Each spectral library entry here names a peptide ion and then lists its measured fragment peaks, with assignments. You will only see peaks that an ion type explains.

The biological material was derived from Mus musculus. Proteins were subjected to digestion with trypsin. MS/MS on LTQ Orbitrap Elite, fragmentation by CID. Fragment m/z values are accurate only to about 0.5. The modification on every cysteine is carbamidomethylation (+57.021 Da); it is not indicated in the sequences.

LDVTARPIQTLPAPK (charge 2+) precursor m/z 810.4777
244.2|12 = y2+
412.3|22 = y4+
413.2|4 = y4+ 13C
525.4|3 = y5+
656.4|5 = b6+
696.7|100 = y13++
866.7|5 = b8+
964.6|10 = y9+
965.8|5 = y9+ 13C
994.6|5 = b9+
995.6|4 = b9+ 13C
1077.7|3 = b10-H2O+
1180.8|6 = a11+
1208.8|37 = b11+
1209.7|21 = b11+ 13C
1376.9|24 = b13+
1377.9|19 = b13+ 13C
Estimated confidence: very high

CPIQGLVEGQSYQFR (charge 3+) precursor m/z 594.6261
322.1|7 = y2+
384.8|12 = b7++
449.2|7 = b8++
450.2|11 = y3+
508.0|21 = y8++
557.4|6 = y9++
576.3|38 = b11-H2O++
585.6|100 = b11++
613.3|30 = y4+
669.3|31 = b6+
670.5|7 = b6+ 13C
700.3|21 = y5+
701.4|7 = y5+ 13C
706.8|8 = y12++
768.4|20 = b7+
769.3|8 = b7+ 13C
804.5|10 = b14++
Estimated confidence: very high